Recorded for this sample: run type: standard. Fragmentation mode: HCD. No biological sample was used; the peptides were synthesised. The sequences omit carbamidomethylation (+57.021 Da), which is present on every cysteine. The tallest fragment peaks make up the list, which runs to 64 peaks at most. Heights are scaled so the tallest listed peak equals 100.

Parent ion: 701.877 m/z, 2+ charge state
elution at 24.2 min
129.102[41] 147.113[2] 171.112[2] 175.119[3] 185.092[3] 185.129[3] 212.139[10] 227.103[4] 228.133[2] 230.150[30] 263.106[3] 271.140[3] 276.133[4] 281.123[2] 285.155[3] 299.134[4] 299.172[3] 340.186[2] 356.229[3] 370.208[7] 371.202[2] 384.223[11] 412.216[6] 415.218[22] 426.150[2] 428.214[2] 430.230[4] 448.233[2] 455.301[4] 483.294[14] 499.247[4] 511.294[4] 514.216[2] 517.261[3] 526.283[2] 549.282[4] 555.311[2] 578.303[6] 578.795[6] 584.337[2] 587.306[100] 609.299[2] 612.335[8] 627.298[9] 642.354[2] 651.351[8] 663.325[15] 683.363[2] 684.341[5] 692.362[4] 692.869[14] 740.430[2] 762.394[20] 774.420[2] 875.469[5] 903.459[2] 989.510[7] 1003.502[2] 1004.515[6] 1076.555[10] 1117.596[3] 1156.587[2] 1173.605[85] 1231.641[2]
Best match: TKPSNLVNTCIR
P(correct): 99%
Mods: only the fixed ones
Molecular formula: C58H103N19O19S
Calculated mass: 1401.7398 Da
Bond coverage: 9 of 11
Precursor neutral mass: 1401.739 Da
Order not shown by the fragments: S4-N5, C10-I11
Ion assignments:
m/z 175.119: y_1 +R
m/z 448.233: y_3 +CI
m/z 549.282: y_4 +T
m/z 663.325: y_5 +N
m/z 762.394: y_6 +V
m/z 875.469: y_7 +L
m/z 1076.555: y_9 +SN
m/z 1173.605: y_10 +P
m/z 587.306: y_10^2
m/z 651.351: y_11^2 +K
m/z 230.150: b_2 +TK
m/z 740.430: b_7
m/z 1156.587: y_10-NH3
m/z 578.303: y_10-H2O^2
m/z 578.795: y_10-NH3^2
m/z 642.354: y_11-H2O^2
m/z 212.139: b_2-H2O
m/z 692.869: p-H2O^2
m/z 185.092: int(PS)
m/z 228.133: int(NL)
m/z 281.123: int(PSN-H2O)
m/z 299.134: int(PSN)
m/z 412.216: int(PSNL)